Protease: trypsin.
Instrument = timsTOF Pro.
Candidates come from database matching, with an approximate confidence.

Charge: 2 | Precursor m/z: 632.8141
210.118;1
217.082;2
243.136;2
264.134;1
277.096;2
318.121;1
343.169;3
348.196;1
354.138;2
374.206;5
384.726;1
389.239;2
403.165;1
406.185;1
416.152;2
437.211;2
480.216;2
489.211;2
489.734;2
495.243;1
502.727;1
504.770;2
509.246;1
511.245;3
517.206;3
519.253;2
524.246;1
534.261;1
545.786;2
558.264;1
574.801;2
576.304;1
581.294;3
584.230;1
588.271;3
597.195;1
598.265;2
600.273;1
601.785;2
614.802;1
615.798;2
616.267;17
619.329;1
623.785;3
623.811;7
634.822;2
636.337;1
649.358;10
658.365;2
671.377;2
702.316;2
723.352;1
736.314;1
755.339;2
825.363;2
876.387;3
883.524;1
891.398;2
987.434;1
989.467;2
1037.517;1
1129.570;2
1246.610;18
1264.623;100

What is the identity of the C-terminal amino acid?
Lysine, symbol K.

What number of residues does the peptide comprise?
It has 10 residues.

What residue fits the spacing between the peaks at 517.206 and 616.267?
The gap amounts to 99.061; the matching residue is valine (V) at residue mass 99.068.

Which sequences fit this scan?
{"HSEYVPYIEK": "secure"}

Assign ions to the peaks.
389.239 → y3
649.358 → y5
354.138 → b3
517.206 → b4
616.267 → b5
876.387 → b7
989.467 → b8
495.243 → b8++
598.265 → b5-H2O
489.211 → a4
623.811 → precursor-H2O++
1264.623 → precursor

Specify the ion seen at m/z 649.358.
At m/z 649.358 the ion is y5, which denotes the last 5 residues (PYIEK), charge 1+.

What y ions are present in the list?
y3 and y5.